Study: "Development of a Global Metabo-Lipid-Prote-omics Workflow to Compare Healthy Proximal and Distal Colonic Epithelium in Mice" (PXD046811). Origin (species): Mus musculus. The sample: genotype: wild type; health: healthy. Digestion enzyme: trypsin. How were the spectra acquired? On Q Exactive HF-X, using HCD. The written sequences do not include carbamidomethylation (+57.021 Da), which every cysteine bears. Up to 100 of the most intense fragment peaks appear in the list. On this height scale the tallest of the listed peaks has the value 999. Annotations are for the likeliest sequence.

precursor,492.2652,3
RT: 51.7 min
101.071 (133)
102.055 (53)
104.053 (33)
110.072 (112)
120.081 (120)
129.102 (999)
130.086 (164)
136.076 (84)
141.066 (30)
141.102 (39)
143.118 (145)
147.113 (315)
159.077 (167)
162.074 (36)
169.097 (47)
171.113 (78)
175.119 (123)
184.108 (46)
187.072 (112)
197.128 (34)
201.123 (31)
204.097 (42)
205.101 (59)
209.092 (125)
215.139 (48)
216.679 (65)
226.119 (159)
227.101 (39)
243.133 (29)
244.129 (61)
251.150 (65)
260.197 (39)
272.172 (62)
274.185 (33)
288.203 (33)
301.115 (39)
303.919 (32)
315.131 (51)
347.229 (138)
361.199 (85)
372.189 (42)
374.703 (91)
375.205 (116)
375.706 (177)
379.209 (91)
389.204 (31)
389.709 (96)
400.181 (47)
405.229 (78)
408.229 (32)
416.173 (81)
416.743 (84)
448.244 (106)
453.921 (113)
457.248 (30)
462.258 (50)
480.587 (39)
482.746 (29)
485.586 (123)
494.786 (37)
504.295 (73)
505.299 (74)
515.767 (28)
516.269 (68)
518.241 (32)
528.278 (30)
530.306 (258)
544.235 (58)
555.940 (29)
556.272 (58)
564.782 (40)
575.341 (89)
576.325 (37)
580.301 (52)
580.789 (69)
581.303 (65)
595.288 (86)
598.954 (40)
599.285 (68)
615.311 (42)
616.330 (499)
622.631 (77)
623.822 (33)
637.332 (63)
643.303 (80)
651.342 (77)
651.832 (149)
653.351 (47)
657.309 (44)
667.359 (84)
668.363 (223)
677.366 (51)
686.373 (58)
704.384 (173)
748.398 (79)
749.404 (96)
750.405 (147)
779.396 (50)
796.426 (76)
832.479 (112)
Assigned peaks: 147.113: y1 +K; 260.197: y2 +L; 347.229: y3 +S; 462.258: y4 +D; 575.341: y5 +L; 704.384: y6 +E; 832.479: y7 +K; 416.743: y7(2+); 494.786: y9(2+) +GV; 530.306: y10(2+) +A; 616.330: y12(2+) +GD; 453.921: y13(3+) +K; 244.129: b2 +DK; 416.173: b4 +GD; 544.235: b6 +AG; 643.303: b7 +V; 564.782: b11(2+); 129.102: y1-18; 130.086: y1-17; 686.373: y6-18; 408.229: y7-17(2+); 226.119: b2-18; 227.101: b2-17; 556.272: b11-17(2+); 599.285: b12-18(2+); 615.311: a7; 301.115: int. GDAG; 372.189: int. KGDA; 102.055: imm(E)
Rank 1: DKGDAGVKELDSLK (0.99)
PTMs: none; Elemental formula: C62H107N17O24; Calculated monoisotopic mass: 1473.7675 Da; Mass error: +4.3 ppm; Cleavages seen: 12 of 13; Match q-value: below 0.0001; Protein: D-beta-hydroxybutyrate dehydrogenase, mitochondrial (Bdh1, Q80XN0); Residues whose order the peaks leave open: G3-D4
Looks chimeric with: DAQYVMVR (2+), giving 175.119: y1; 187.072: b2; 274.185: y2; 315.131: b3; 405.229: y3; 504.295: y4; 667.359: y5